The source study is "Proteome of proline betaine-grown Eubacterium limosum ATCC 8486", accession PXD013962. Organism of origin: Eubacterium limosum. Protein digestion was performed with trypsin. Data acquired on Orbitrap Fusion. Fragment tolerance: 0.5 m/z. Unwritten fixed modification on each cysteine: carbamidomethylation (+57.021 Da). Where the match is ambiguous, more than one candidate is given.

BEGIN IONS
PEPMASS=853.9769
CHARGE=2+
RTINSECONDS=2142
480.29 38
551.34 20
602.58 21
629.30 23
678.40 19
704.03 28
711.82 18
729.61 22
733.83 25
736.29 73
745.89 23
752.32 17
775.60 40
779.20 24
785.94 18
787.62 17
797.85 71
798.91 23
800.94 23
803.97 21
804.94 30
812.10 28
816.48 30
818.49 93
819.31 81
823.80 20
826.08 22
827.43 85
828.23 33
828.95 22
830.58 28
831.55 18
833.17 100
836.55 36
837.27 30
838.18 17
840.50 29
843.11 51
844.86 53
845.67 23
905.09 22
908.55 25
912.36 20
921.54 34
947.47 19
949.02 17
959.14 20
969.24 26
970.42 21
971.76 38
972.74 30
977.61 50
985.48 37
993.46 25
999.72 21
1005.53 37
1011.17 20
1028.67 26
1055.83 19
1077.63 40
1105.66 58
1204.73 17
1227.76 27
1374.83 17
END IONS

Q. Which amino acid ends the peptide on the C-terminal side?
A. Lysine, K.

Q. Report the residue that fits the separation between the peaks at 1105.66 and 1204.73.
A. The two peaks differ by 99.07; this matches valine (V), residue mass 99.07.

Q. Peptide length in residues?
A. Number of residues: 17.

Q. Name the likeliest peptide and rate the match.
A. YIIIVGAGALGQAFADK (very strong)

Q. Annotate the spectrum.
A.
480.29 → y4+
551.34 → y5+
977.61 → y10+
1105.66 → y12+
1204.73 → y13+
602.58 → b5+
787.62 → b8+
971.76 → b10+
1028.67 → b11+
1227.76 → b13+
1374.83 → b14+
840.50 → b9-H2O+
830.58 → a9+
844.86 → precursor-H2O++
972.74 → b10+ isotope

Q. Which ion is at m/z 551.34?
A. m/z 551.34: y5+, the last 5 residues (AFADK), charge 1+.

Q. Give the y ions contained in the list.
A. y4, y5, y10, y12 and y13.

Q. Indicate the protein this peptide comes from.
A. Undecaprenyl-phosphate glucose phosphotransferase (B2M23_07285, A0AAC9W2U2), residues 148 to 164; the same sequence is also encoded elsewhere (other genes: 2).

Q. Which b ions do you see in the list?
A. b5, b8, b10, b11, b13 and b14.